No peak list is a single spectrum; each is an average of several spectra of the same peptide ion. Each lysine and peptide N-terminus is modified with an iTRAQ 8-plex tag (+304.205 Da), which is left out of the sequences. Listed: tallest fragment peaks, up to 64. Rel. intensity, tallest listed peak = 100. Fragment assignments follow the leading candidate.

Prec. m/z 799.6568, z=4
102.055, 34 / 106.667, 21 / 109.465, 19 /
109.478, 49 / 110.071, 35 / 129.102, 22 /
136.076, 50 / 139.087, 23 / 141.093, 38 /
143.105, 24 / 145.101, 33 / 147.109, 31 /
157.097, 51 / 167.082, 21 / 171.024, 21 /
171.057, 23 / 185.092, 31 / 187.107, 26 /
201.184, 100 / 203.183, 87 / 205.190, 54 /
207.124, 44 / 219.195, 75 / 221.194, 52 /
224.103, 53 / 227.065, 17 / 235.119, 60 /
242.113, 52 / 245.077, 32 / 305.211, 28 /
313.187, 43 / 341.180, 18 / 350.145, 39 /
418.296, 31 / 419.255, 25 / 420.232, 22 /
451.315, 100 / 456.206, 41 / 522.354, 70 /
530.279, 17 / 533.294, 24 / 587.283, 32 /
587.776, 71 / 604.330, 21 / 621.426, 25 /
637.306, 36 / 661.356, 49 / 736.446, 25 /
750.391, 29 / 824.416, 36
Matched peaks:
451.315	y1
522.354	y2
621.426	y3
736.446	y4
419.255	b1
533.294	b2
604.330	b3
661.356	b4
824.416	b5
587.283	b8++
224.103	internal-PSG-H2O
242.113	internal-PSG
341.180	internal-PSGV
350.145	internal-PHN[Deamidated]
456.206	internal-PSGVD
102.055	imm E
110.071	imm H
136.076	imm Y
305.211	cleaved tag
Putative IDs:
- NNAGYPHN[Deamidated]VVFDEDEIPSGVDVAK, 0.90
Elemental formula: C127[13C]14H215N35[15N]2O47 | Monoisotopic mass: 3194.5981 Da | From protein: Plastocyanin major isoform, chloroplastic (DRT112, P42699) | Position in protein: 99-122

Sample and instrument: Sample source (organism): Arabidopsis thaliana. Precursor fragmentation: HCD.